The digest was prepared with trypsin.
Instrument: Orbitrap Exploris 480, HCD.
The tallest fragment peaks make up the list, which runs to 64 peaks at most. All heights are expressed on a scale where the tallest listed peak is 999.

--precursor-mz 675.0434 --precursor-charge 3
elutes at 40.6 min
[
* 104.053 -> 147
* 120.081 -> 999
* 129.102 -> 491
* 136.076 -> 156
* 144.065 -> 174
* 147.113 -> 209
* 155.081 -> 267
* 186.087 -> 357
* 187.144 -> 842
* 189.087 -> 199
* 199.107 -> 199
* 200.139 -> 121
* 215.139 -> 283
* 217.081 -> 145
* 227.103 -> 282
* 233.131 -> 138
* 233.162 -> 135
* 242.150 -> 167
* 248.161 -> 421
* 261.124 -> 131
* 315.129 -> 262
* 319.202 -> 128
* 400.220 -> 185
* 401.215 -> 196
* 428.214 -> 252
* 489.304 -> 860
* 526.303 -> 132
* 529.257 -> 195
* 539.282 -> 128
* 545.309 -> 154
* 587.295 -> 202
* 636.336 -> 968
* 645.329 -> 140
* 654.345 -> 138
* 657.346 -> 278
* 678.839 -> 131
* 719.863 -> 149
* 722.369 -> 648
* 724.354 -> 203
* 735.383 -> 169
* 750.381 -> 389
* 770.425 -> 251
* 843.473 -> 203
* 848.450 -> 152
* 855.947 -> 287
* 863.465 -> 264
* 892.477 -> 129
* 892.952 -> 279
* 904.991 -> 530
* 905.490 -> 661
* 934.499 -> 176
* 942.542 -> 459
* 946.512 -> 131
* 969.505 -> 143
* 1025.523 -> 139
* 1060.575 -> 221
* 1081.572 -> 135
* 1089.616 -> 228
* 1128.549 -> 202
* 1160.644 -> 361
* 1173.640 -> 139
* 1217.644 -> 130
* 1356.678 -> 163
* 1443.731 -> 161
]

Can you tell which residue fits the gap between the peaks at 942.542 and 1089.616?
The two peaks differ by 147.074; this matches phenylalanine (F), residue mass 147.068.

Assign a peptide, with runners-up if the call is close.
{"TLLDRPFVFALNPGYATK": "secure"}

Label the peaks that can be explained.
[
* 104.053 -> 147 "?"
* 120.081 -> 999 "Imm-F"
* 129.102 -> 491 "y1-18"
* 136.076 -> 156 "Imm-Y"
* 144.065 -> 174 "?"
* 147.113 -> 209 "y1"
* 155.081 -> 267 "int PG"
* 186.087 -> 357 "?"
* 187.144 -> 842 "a2"
* 189.087 -> 199 "?"
* 199.107 -> 199 "?"
* 200.139 -> 121 "?"
* 215.139 -> 283 "b2"
* 217.081 -> 145 "?"
* 227.103 -> 282 "?"
* 233.131 -> 138 "?"
* 233.162 -> 135 "?"
* 242.150 -> 167 "?"
* 248.161 -> 421 "y2"
* 261.124 -> 131 "?"
* 315.129 -> 262 "?"
* 319.202 -> 128 "y3"
* 400.220 -> 185 "?"
* 401.215 -> 196 "?"
* 428.214 -> 252 "?"
* 489.304 -> 860 "?"
* 526.303 -> 132 "?"
* 529.257 -> 195 "?"
* 539.282 -> 128 "y5"
* 545.309 -> 154 "b9^2"
* 587.295 -> 202 "?"
* 636.336 -> 968 "y6"
* 645.329 -> 140 "?"
* 654.345 -> 138 "?"
* 657.346 -> 278 "?"
* 678.839 -> 131 "?"
* 719.863 -> 149 "?"
* 722.369 -> 648 "?"
* 724.354 -> 203 "?"
* 735.383 -> 169 "?"
* 750.381 -> 389 "y7"
* 770.425 -> 251 "?"
* 843.473 -> 203 "b7"
* 848.450 -> 152 "y15^2"
* 855.947 -> 287 "?"
* 863.465 -> 264 "y8"
* 892.477 -> 129 "?"
* 892.952 -> 279 "?"
* 904.991 -> 530 "y16^2"
* 905.490 -> 661 "y16^2 M+1"
* 934.499 -> 176 "y9"
* 942.542 -> 459 "b8"
* 946.512 -> 131 "?"
* 969.505 -> 143 "?"
* 1025.523 -> 139 "?"
* 1060.575 -> 221 "?"
* 1081.572 -> 135 "y10"
* 1089.616 -> 228 "b9"
* 1128.549 -> 202 "?"
* 1160.644 -> 361 "b10"
* 1173.640 -> 139 "?"
* 1217.644 -> 130 "?"
* 1356.678 -> 163 "?"
* 1443.731 -> 161 "?"
]
Looks chimeric with: AKTYESIVKGETMPEPGLPESFNVLMHELK, charge 5, m/z 675.75; its peaks: 200.139 [b2], 526.303 [y4], 770.425 [y6], 892.477 [b8], 1217.644 [y10], 1443.731 [y12]